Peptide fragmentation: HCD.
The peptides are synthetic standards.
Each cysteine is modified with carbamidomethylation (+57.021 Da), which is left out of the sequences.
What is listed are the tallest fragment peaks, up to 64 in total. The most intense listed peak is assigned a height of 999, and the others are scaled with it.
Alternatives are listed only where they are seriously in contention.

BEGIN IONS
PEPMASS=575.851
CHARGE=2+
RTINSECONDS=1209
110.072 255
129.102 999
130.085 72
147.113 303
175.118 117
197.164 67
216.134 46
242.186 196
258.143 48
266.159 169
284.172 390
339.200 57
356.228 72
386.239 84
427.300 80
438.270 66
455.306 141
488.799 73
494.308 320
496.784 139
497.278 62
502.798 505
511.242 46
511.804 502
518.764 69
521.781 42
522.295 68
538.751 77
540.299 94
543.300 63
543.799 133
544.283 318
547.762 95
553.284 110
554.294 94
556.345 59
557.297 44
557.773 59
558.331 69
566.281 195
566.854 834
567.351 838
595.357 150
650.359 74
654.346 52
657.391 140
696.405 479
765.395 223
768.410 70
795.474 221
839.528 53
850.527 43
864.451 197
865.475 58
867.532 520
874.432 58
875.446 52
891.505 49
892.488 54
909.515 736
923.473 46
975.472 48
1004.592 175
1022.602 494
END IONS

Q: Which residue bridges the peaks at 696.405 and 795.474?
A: Between the peaks lies a gap of 99.069, matching valine (V), for which the residue mass is 99.068.

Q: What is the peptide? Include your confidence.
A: KLNVTTPIHK (confidence 0.99)

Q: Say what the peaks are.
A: 110.072 is imm(H); 129.102 is y1-H2O; 130.085 is y1-NH3; 147.113 is y1; 242.186 is b2; 266.159 is y2-H2O; 284.172 is y2; 339.200 is b3-NH3; 356.228 is b3; 438.270 is b4-NH3; 494.308 is y4; 502.798 is b9 2+; 511.804 is y9 2+; 556.345 is b5; 595.357 is y5; 657.391 is b6; 696.405 is y6; 795.474 is y7; 867.532 is b8; 891.505 is y8-H2O; 892.488 is y8-NH3; 909.515 is y8; 1004.592 is b9; 1022.602 is y9

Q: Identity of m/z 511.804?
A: The peak at m/z 511.804 comes from y9 2+, that is, the last 9 residues (LNVTTPIHK), charge 2+.